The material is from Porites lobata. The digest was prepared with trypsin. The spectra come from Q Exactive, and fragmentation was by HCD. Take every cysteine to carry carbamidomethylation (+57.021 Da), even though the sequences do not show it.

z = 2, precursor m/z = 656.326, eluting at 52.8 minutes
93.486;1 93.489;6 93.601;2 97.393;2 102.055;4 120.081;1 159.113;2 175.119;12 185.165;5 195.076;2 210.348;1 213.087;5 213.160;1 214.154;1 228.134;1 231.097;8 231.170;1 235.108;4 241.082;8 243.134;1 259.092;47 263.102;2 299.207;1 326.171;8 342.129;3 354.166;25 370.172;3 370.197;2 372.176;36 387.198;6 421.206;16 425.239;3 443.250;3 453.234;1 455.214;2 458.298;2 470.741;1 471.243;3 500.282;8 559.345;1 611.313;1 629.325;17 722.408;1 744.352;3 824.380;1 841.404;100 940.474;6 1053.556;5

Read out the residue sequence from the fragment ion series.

Neutral mass 1310.637 Da (precursor m/z 656.326, 2+).

y ions read from the C-terminal end; the starting point is water plus a proton (19.018):
y1 175.119: +156.101 = R
y3 387.198: +212.079 = a gap that fits D + P (order open)
y4 500.282: +113.084 = L/I
y5 629.325: +129.043 = E
y6 744.352: +115.027 = D
y7 841.404: +97.052 = P
y8 940.474: +99.070 = V
y9 1053.556: +113.082 = L/I
MH+ minus the last y ion: 258.09 = perhaps E + E

b series, reading in from the N-terminus, initial value a proton (1.007):
b2 259.092: +258.085 = perhaps E + E
b3 372.176: +113.084 = L/I
b4 471.243: +99.067 = V

That gives {258.085}LVPDEL{212.079}R; these steps do not settle the rest. Mass does not tell L from I, so L stands for either.

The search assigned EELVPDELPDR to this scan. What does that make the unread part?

Gap 258.085 -> EE (258.085)
Gap 212.079 -> PD (212.080)
Peptide mass: 1310.635 Da (calculated).

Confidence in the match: secure
Ions assigned:
a1 102.055
y1 175.119
internal LV-28 185.165
internal PD 213.087
internal LV 213.160
a2 231.097
b2-18 241.082
internal EL 243.134
b2 259.092
internal LPD 326.171
internal PDE 342.129
b3-18 354.166
y3-17 370.172
b3 372.176
y3 387.198
y7^2 421.206
internal LVPD 425.239
a4 443.250
b4-18 453.234
internal PDEL 455.214
y8^2 470.741
b4 471.243
y4 500.282
y5-18 611.313
y5 629.325
y6 744.352
y7-17 824.380
y7 841.404
y8 940.474
y9 1053.556